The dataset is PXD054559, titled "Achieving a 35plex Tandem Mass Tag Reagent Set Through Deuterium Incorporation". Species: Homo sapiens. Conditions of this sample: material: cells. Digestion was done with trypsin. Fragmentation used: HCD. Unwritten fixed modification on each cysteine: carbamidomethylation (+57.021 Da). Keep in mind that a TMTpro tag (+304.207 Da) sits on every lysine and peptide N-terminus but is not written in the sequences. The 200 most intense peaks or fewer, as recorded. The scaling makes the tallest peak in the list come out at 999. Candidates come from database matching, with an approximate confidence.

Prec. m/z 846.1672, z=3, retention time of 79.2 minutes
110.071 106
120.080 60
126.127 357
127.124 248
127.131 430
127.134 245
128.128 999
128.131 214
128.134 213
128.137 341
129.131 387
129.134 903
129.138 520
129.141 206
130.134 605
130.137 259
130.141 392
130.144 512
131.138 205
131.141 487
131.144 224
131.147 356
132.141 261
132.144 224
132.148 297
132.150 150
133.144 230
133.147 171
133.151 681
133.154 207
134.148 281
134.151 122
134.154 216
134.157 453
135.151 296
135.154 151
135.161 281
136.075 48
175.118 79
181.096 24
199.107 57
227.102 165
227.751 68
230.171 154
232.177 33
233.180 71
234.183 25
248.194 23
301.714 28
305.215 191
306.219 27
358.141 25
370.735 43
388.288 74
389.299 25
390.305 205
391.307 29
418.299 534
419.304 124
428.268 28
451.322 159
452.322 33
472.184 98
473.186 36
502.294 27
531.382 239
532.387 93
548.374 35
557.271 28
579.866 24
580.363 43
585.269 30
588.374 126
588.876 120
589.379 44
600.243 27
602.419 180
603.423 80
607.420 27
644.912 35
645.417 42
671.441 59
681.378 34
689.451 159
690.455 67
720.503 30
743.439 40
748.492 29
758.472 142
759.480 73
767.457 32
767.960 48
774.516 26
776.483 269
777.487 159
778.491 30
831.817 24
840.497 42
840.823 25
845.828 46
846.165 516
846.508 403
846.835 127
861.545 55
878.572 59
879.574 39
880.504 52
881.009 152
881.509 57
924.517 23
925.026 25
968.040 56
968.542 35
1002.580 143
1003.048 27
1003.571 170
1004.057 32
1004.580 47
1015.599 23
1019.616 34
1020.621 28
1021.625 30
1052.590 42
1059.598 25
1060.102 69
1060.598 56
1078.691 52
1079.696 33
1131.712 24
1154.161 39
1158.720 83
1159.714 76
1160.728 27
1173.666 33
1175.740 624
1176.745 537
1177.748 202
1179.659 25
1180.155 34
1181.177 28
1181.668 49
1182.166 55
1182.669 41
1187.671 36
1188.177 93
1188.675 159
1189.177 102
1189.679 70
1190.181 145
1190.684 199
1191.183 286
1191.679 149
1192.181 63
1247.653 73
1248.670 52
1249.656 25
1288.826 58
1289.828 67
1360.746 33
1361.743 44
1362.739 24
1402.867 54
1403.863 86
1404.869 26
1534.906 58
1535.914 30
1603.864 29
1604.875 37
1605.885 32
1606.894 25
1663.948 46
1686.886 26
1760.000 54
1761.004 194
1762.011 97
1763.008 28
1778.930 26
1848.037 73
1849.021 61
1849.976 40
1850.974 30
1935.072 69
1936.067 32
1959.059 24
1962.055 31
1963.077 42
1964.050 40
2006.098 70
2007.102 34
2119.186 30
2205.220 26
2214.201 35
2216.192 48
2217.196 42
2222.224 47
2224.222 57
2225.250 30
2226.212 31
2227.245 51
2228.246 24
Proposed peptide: IIASSPEMNLPTVSALRK via the M+1 peak
Posterior probability: 80%
Not ruled out: IIASSPEMN[+0.9840]LPTVSALRK [5%]
The 1 Da shift has two readings: isotope or deamidation.
Taxon: Homo sapiens
Peak identities, taking the likeliest candidate: 451.322 y1+, 607.420 y2+, 720.503 y3+, 878.572 y5+, 1078.691 y7+, 1175.740 y8+, 588.374 y8++, 1288.826 y9+, 644.912 y9++, 1402.867 y10+, 767.457 y11++, 1760.000 y13+, 880.504 y13++, 1003.048 y16++, 1059.598 y17++, 418.299 b1+, 531.382 b2+, 602.419 b3+, 689.451 b4+, 776.483 b5+, 1002.580 b7+, 1247.653 b9+, 1360.746 b10+, 774.516 y4-NH3+, 861.545 y5-NH3+, 1158.720 y8-NH3+, 579.866 y8-NH3++, 671.441 b4-H2O+, 758.472 b5-H2O+, 390.305 a1+, 748.492 a5+, 845.828 prec+++, 181.096 int PT-H2O, 199.107 int PT, 227.102 int PE, 358.141 int PEM, 472.184 int PEMN, 585.269 int PEMNL, 305.215 whole tag, 126.127 tag reporter, 127.124 tag reporter, 127.131 tag reporter, 127.134 tag reporter, 128.128 tag reporter, 128.131 tag reporter, 128.134 tag reporter, 128.137 tag reporter, 129.131 tag reporter, 129.134 tag reporter, 129.138 tag reporter, 129.141 tag reporter, 130.134 tag reporter, 130.137 tag reporter, 130.141 tag reporter, 130.144 tag reporter, 131.138 tag reporter, 131.141 tag reporter, 131.144 tag reporter, 131.147 tag reporter, 132.141 tag reporter, 132.144 tag reporter, 132.148 tag reporter, 132.150 tag reporter, 133.144 tag reporter, 133.147 tag reporter, 133.151 tag reporter, 133.154 tag reporter, 134.148 tag reporter, 134.151 tag reporter, 134.154 tag reporter, 134.157 tag reporter, 135.151 tag reporter, 135.154 tag reporter, 135.161 tag reporter, 306.219 whole tag 13C, 391.307 a1+ 13C, 419.304 b1+ 13C, 452.322 y1+ 13C, 473.186 int PEMN 13C, 532.387 b2+ 13C, 580.363 y8-NH3++ 13C, 588.876 y8++ 13C, 589.379 y8++ 13C2, 603.423 b3+ 13C, 645.417 y9++ 13C, 690.455 b4+ 13C, 759.480 b5-H2O+ 13C, 767.960 y11++ 13C, 777.487 b5+ 13C, 778.491 b5+ 13C2, 846.165 prec+++ 13C, 879.574 y5+ 13C, 881.009 y13++ 13C, 881.509 y13++ 13C2, 1060.102 y17++ 13C, 1060.598 y17++ 13C2, 1079.696 y7+ 13C, 1159.714 y8-NH3+ 13C, 1176.745 y8+ 13C, 1177.748 y8+ 13C2, 1289.828 y9+ 13C, 1361.743 b10+ 13C, 1362.739 b10+ 13C2, 1403.863 y10+ 13C, 1404.869 y10+ 13C2, 1761.004 y13+ 13C, 1762.011 y13+ 13C2, 1763.008 y13+ 13C3